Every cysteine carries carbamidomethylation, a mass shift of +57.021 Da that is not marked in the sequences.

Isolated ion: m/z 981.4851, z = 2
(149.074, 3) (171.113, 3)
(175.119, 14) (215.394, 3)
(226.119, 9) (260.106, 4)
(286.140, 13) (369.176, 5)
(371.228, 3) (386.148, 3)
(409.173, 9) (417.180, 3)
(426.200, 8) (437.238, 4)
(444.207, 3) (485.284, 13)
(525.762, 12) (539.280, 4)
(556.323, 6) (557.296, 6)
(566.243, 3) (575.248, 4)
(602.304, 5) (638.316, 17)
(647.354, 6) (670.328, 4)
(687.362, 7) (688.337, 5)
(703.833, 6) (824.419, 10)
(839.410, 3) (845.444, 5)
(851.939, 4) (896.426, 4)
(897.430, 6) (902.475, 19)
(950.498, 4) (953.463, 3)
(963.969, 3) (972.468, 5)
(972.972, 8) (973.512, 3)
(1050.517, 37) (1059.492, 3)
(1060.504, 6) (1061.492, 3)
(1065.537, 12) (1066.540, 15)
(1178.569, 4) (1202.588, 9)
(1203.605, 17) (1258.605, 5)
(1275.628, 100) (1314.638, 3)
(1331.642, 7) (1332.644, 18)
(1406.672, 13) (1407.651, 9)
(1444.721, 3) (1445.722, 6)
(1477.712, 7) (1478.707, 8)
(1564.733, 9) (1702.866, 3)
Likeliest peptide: MQGSLIEHYGPTPVFER selected as M+1 (prob. 90%)
Mods: none; Elemental formula: C88H133N23O26S; Theoretical neutral mass: 1959.9513 Da; Neutral mass: 1960.956 Da (M+1 peak); Order taken from the database: M1-Q2, G3-L5, P11-T12, P13-E16
Fragment annotation:
902.475	y_8
1332.644	y_11 isotope
1066.540	y_9 isotope
175.119	y_1
1065.537	y_9
1202.588	y_10
972.972	precursor-NH3++ isotope
1331.642	y_11
647.354	y_5
897.430	b_8 isotope
1445.722	y_12 isotope
1060.504	b_9 isotope
972.468	precursor-NH3++
845.444	y_7
896.426	b_8
260.106	b_2
1059.492	b_9
1444.721	y_12
386.148	b_4-H2O

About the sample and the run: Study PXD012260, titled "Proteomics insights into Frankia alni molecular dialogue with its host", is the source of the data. The sample material stems from Frankia alni ACN14a. Conditions of this sample: strain: ACN14a. Proteins were subjected to digestion with trypsin. Recorded on Q Exactive.